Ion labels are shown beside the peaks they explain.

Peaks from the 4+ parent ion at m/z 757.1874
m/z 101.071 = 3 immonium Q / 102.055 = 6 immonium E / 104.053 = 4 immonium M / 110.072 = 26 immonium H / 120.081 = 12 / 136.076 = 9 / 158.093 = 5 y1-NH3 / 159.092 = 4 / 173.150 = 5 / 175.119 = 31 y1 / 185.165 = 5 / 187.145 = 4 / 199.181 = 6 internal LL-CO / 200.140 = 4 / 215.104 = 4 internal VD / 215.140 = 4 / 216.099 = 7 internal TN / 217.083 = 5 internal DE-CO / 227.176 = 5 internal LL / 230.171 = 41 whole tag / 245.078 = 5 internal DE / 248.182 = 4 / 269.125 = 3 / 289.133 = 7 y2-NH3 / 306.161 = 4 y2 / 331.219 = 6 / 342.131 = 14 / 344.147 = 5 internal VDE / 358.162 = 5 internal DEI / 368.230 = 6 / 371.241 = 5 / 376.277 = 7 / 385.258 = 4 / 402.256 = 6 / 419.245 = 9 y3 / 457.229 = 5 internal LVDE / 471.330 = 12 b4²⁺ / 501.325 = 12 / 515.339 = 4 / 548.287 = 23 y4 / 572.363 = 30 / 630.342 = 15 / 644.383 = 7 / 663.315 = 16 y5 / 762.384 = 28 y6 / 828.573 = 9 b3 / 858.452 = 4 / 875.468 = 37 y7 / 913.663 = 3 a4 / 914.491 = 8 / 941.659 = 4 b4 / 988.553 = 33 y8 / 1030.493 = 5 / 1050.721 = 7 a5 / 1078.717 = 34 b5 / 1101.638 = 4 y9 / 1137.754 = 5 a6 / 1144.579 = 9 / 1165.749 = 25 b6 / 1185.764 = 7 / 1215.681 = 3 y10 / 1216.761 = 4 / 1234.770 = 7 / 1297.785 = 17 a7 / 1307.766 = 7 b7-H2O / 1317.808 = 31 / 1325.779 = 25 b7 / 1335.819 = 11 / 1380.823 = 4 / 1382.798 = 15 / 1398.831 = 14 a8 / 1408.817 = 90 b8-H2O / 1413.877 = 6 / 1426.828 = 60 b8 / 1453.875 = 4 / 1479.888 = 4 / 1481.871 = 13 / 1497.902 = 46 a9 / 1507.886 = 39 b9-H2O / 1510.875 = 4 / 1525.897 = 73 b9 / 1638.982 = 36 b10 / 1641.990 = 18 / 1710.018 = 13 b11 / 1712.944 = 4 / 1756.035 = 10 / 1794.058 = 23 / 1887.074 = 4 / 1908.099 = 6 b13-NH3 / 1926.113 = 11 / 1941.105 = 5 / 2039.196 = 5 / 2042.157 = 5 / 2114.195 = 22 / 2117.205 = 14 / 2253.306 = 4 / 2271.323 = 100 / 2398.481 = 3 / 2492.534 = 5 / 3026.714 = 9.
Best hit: [+229.1629]-K[+229.1629]QLLHSC[+57.0215]TVIATNILLVDEIMR, very strong
Mods: a TMT 6/10/11-plex tag on the N-terminus, a TMT 6/10/11-plex tag on K1 and carbamidomethylation on C7
Elemental formula: C128[13C]8H235N33[15N]2O37S2
Calculated mass: 3024.7234 Da
Precursor mass error: -0.9 ppm
Cleavages seen: 19 of 21
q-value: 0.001
Order taken from the database: K1-L3

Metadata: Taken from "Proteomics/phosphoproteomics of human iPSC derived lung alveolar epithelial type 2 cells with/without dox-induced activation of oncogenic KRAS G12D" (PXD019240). Derived from Homo sapiens. Protease used: trypsin. Analysis was carried out on Q Exactive HF-X. Fragments with a clear isotope pattern were recalculated as singly charged ions.